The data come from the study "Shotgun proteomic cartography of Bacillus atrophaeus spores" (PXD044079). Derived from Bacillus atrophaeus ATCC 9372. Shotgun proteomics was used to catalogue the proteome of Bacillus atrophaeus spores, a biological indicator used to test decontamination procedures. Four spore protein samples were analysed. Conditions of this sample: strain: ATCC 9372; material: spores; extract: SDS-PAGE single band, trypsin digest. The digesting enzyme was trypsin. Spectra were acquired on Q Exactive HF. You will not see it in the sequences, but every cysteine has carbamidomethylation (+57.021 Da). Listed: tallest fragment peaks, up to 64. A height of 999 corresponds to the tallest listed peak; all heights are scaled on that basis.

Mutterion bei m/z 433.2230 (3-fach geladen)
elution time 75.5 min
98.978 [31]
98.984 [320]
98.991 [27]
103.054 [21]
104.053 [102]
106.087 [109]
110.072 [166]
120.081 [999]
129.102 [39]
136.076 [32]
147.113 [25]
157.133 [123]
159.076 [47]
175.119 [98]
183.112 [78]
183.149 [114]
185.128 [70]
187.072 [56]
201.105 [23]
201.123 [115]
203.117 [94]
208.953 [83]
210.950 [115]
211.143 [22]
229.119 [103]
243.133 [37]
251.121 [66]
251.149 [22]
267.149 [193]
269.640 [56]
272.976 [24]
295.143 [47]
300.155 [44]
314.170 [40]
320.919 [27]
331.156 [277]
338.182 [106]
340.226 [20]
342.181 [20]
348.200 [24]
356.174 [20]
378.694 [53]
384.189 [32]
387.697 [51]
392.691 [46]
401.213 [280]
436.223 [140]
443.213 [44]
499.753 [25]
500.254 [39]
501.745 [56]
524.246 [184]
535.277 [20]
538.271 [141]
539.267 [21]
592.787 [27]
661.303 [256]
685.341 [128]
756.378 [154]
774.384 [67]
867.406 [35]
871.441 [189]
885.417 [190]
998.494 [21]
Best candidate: LDALEAFHPER [0.99]
Modifications: none
Molecular formula: C58H88N16O18
Calculated monoisotopic mass: 1296.6463 Da
Mass error: +0.7 ppm
Matched intensity: 50%
Backbone bonds with an ion: 9 of 10
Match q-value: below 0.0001
Protein: Signal recognition particle protein (ffh, A0ABN3Z955)
Organism: Bacillus atrophaeus
Order not shown by the fragments: P9-E10
Annotated peaks: immonium F at 120.081, y3 at 401.213, y7 at 885.417, immonium H at 110.072, y6 at 756.378, y4 at 538.271, y5 at 685.341, int(AL-CO) at 157.133, a2 at 201.123, b2 at 229.119, y1 at 175.119, int(AL) at 185.128, y4++ at 269.640, int(DA) at 187.072, y6++ at 378.694, int(DA-CO) at 159.076, y7++ at 443.213, b3 at 300.155, int(ALE) at 314.170, int(LE) at 243.133, y7-H2O at 867.406, y3-NH3 at 384.189, y10++ at 592.787, y8++ at 499.753, y8 at 998.494, y9++ at 535.277, int(AFH) at 356.174
Likely co-fragmented peptide: FFMPIHGEYR, charge 3, m/z 432.88; its peaks: b2 at 295.143, y2 at 338.182, y4 at 524.246, y5 at 661.303, y6 at 774.384, y7 at 871.441